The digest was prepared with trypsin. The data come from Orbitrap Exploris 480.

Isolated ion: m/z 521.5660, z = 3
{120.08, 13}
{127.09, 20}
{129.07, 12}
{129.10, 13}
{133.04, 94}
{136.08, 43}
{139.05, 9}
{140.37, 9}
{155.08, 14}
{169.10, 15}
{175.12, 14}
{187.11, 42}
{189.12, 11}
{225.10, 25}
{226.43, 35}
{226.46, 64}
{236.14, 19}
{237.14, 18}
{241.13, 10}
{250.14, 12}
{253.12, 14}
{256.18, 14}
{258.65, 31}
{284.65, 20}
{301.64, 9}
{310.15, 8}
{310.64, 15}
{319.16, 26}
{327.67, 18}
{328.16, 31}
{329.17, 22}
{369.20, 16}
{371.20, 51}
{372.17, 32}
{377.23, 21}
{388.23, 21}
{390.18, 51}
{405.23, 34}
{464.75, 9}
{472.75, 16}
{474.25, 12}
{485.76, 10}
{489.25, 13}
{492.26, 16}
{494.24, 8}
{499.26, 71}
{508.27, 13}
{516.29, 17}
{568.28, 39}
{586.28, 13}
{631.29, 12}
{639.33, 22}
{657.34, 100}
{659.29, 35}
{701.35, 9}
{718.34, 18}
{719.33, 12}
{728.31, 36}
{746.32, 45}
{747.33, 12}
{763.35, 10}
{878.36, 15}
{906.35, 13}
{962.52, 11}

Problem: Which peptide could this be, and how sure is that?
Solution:
- RVDQC[+57.0215]SC[+57.0215]PAVHSF (very high)

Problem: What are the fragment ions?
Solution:
ion	m/z
y6	657.34
imm(C(cam))	133.04
b4	499.26
y3	390.18
b3	371.20
b6	746.32
b6-H2O	728.31
b5	659.29
internal PAVH	405.23
y3-H2O	372.17
y6-H2O	639.33
y6++	329.17
a6	718.34
internal PAVHS	492.26
a7	878.36
b2	256.18
y2	253.12
y4	489.25
b7	906.35
b2-NH3++	120.08
a5	631.29
b4++	250.14
b4-H2O++	241.13

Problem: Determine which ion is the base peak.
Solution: Assignment for m/z 657.34: y6, i.e. the last 6 residues (PAVHSF), charge 1+.

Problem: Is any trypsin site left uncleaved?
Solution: Yes: after R1 (1 in all).

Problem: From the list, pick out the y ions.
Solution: y2, y3, y4 and y6.

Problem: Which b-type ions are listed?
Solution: b2, b3, b4, b5, b6 and b7.